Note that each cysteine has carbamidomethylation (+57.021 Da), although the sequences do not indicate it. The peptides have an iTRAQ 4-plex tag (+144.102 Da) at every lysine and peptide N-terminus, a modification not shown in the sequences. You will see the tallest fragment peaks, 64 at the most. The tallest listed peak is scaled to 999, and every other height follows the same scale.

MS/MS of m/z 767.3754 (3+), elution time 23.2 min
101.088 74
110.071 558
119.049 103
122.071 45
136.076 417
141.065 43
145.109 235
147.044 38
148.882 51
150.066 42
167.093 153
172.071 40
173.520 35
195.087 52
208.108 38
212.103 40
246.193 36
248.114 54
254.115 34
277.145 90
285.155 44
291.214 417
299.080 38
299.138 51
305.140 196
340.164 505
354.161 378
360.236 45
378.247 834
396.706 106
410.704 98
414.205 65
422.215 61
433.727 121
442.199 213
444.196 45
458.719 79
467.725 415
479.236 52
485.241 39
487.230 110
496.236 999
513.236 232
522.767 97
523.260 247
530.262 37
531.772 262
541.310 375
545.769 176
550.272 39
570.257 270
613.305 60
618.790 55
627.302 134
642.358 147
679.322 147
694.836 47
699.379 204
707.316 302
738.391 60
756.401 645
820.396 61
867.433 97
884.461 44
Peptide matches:
  CHAGHLNGVYYQGGTYSK (confidence 0.99)
Molecular formula: C96[13C]6H150N28[15N]2O29S
Calculated mass: 2299.1048 Da
Precursor error: -0.2 ppm
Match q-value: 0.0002
From protein: Fibrinogen gamma chain (FGG, P02679)
Species: Homo sapiens
Measured neutral mass: 2299.104 Da
Stretches of unproven order: none
Peak labels: 110.071 imm H, 136.076 imm Y, 145.109 tag ion, 167.093 int. GH-CO, 172.071 int. NG, 195.087 int. GH, 248.114 b3-H2O 2+, 277.145 a1, 285.155 int. LNG, 291.214 y1, 305.140 b1, 354.161 b5 2+, 360.236 y2-H2O, 378.247 y2, 410.704 b6 2+, 414.205 a2, 422.215 int. GHLN, 433.727 y7-H2O 2+, 442.199 b2, 458.719 b7-H2O 2+, 467.725 b7 2+, 485.241 a3, 487.230 b8-H2O 2+, 496.236 b8 2+, 513.236 b3, 541.310 y3, 545.769 b9 2+, 570.257 b4, 618.790 b10-NH3 2+, 627.302 b10 2+, 642.358 y4, 679.322 a5, 699.379 y5, 707.316 b5, 738.391 y6-H2O, 756.401 y6, 820.396 b6, 867.433 y7-NH3, 884.461 y7

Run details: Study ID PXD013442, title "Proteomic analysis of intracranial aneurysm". In terms of species, the sample is from Homo sapiens. Protein cleavage by trypsin. Run on LTQ Orbitrap, fragmented with HCD.